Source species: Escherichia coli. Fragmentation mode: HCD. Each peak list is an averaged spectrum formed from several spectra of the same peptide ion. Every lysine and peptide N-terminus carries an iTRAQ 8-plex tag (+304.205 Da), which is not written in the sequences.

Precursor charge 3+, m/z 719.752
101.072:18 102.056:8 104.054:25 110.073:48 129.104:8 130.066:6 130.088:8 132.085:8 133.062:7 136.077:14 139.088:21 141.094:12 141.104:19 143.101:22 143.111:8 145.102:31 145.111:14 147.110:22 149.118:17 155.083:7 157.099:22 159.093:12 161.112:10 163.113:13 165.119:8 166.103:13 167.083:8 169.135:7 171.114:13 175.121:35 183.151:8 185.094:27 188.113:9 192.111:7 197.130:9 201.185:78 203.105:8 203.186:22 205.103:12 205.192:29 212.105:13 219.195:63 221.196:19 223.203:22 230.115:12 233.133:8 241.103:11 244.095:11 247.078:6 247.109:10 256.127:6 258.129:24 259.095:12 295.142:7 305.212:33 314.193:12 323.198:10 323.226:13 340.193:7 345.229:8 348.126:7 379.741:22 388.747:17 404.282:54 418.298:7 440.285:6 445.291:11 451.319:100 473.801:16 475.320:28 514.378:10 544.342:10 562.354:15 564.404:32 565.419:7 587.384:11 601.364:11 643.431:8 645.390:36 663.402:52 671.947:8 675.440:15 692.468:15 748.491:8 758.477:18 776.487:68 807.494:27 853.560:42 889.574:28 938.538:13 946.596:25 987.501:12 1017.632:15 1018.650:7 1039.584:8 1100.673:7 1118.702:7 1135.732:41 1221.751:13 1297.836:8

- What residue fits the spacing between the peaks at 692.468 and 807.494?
  Spacing 115.026 -> aspartate (D), residue mass 115.027.

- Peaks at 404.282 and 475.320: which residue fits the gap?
  The two peaks differ by 71.038; this matches alanine (A), residue mass 71.037.

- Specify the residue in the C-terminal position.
  Lysine, symbol K.

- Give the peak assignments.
  451.319 → y1
564.404 → y2
692.468 → y3
807.494 → y4
938.538 → y5
1039.584 → y6
404.282 → b1
475.320 → b2
562.354 → b3
663.402 → b4
776.487 → b5
889.574 → b6
946.596 → b7
1017.632 → b8
675.440 → y3-NH3
544.342 → b3-H2O
645.390 → b4-H2O
758.477 → b5-H2O
1100.673 → b9-H2O
748.491 → a5
212.105 → int(GAT-H2O)
230.115 → int(GAT)
348.126 → int(TMD)
101.072 → Imm-Q
104.054 → Imm-M
305.212 → intact tag
1018.650 → b8 13C

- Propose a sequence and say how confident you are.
  VASTLLGATTMDQLK (confidence 99%)

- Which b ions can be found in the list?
  b1, b2, b3, b4, b5, b6, b7 and b8.